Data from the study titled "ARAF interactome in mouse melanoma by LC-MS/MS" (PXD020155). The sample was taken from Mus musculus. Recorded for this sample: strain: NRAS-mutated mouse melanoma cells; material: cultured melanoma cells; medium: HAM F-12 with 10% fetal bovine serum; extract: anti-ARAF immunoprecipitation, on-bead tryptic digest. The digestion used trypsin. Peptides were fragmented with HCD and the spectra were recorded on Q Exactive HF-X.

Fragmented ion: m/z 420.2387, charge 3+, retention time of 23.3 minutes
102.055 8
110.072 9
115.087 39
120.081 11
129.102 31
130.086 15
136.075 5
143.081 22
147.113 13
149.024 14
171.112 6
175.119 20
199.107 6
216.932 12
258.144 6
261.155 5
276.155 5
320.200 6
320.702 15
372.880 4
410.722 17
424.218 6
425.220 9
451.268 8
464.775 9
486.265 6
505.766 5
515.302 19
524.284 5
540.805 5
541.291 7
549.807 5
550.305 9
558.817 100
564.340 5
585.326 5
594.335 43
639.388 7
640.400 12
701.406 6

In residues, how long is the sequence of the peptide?
11 residues long.

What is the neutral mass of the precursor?
Mass (neutral) 1257.694 Da, computed as (m/z − 1.00728) × 3.

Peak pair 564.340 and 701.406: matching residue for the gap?
It works out to 137.066, which fits histidine (H) (residue mass 137.059).

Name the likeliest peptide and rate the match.
AASTARHLYLR
Conf.: 99%

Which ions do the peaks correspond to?
110.072 is imm H; 115.087 is a(2); 136.075 is imm Y; 143.081 is b(2); 175.119 is y(1); 372.880 is y(9)(3+); 451.268 is y(3); 464.775 is y(7)(2+); 486.265 is b(9)(2+); 515.302 is y(8)(2+); 549.807 is y(9)-H2O(2+); 550.305 is y(9)-NH3(2+); 558.817 is y(9)(2+); 564.340 is y(4); 585.326 is y(10)-H2O(2+); 594.335 is y(10)(2+); 701.406 is y(5)